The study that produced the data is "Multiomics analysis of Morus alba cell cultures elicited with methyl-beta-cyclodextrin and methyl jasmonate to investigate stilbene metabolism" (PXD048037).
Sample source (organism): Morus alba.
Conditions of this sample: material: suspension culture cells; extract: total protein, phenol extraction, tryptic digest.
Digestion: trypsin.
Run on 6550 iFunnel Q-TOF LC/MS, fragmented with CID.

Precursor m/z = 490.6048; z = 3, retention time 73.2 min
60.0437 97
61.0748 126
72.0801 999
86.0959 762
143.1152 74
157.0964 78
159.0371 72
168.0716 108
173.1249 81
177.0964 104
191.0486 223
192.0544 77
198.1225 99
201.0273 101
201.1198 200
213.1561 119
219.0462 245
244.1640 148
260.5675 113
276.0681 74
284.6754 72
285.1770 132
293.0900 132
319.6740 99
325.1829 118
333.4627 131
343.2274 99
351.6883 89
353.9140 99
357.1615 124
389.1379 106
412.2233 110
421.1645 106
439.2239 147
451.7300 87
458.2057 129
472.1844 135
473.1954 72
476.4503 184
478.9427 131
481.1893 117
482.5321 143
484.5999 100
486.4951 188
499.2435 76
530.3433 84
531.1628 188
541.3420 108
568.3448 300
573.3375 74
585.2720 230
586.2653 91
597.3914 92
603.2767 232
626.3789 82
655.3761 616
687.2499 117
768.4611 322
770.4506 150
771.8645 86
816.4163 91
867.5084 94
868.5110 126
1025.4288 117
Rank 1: DCGLTIVLSPQVPK - 99%
Calculated monoisotopic mass: 1468.7960 Da; Precursor mass error: -2.3 ppm; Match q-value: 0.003; Observed mass: 1468.793 Da
Annotation:
mz,ion
60.0437,immonium S
72.0801,immonium V
86.0959,immonium L/I
191.0486,a2
192.0544,a2 13C
219.0462,b2
244.1640,y2
276.0681,b3
284.6754,y5++
319.6740,y6-NH3++
343.2274,y3
472.1844,b5-H2O
484.5999,prec-H2O+++
541.3420,y10++
568.3448,y5
585.2720,b6-H2O
603.2767,b6
626.3789,y12++
655.3761,y6
768.4611,y7